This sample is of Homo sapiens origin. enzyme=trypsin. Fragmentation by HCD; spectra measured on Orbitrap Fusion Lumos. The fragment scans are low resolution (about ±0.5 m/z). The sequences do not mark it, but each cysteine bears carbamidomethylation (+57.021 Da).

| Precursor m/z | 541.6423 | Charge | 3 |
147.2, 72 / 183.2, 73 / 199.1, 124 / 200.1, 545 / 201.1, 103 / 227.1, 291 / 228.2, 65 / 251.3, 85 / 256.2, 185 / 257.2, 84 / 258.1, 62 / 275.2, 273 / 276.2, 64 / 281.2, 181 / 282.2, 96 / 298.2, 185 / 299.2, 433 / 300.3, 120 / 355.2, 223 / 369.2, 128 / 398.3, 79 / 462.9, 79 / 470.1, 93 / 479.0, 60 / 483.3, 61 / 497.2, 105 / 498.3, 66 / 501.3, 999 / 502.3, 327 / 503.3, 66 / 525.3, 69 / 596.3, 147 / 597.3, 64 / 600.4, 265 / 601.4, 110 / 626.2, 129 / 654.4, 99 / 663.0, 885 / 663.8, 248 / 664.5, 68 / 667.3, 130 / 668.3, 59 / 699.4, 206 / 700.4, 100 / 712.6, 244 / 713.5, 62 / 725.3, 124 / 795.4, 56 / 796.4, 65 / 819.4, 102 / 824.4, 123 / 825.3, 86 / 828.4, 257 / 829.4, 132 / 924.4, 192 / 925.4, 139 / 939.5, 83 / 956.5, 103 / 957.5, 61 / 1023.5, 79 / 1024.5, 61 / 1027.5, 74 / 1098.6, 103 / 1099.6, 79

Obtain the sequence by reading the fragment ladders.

Converting the precursor at m/z 541.6423 (3+) to neutral mass gives 1621.905 Da.

From the C-terminus, the y series, with water plus one proton (19.018) as its origin:
y1 147.2: +128.2 = K/Q
y2 275.2: +128.0 = K/Q
y4 501.3: +226.1 = a gap that fits E + P, or L/I + L/I (order open)
y5 600.4: +99.1 = V
y6 699.4: +99.0 = V
y7 828.4: +129.0 = E
y8 956.5: +128.1 = K/Q
y9 1027.5: +71.0 = A
y10 1098.6: +71.1 = A
What remains between the final y ion and the whole peptide (MH+)? 524.3 = a gap, left open

We read the b series from the N-terminus, starting from a proton (1.007):
b2 200.1: +199.1 = a gap that fits A + K/Q (order open)
b3 299.2: +99.1 = V
b5 525.3: +226.1 = a gap that fits E + P, or L/I + L/I (order open)
b6 596.3: +71.0 = A
b7 667.3: +71.0 = A
b8 795.4: +128.1 = K/Q
b9 924.4: +129.0 = E
b10 1023.5: +99.1 = V

These steps get as far as [199.1 Da]V[226.1 Da]AA(K/Q)EVV[226.1 Da](K/Q)(K/Q), leaving the gaps open.

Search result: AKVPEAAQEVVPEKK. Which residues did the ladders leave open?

AK weighs 199.132, for the gap of 199.1.
PE weighs 226.095, for the gap of 226.1.
PE weighs 226.095, for the gap of 226.1.
Whole peptide: calculated 1621.904 Da, measured 1621.905.

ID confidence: 99%
What each peak is: 147.2 y1, 183.2 b2-NH3, 199.1 b4^2+, 200.1 b2, 251.3 y4^2+, 275.2 y2, 281.2 b3-H2O, 299.2 b3, 398.3 b8^2+, 462.9 b9^2+, 479.0 y8^2+, 483.3 y4-H2O, 501.3 y4, 502.3 y4 13C, 525.3 b5, 596.3 b6, 597.3 b6 13C, 600.4 y5, 601.4 y5 13C, 663.0 y12^2+, 667.3 b7, 668.3 b7 13C, 699.4 y6, 700.4 y6 13C, 712.6 y13^2+, 795.4 b8, 828.4 y7, 829.4 y7 13C, 924.4 b9, 925.4 b9 13C, 939.5 y8-NH3, 956.5 y8, 957.5 y8 13C, 1023.5 b10, 1024.5 b10 13C, 1027.5 y9, 1098.6 y10, 1099.6 y10 13C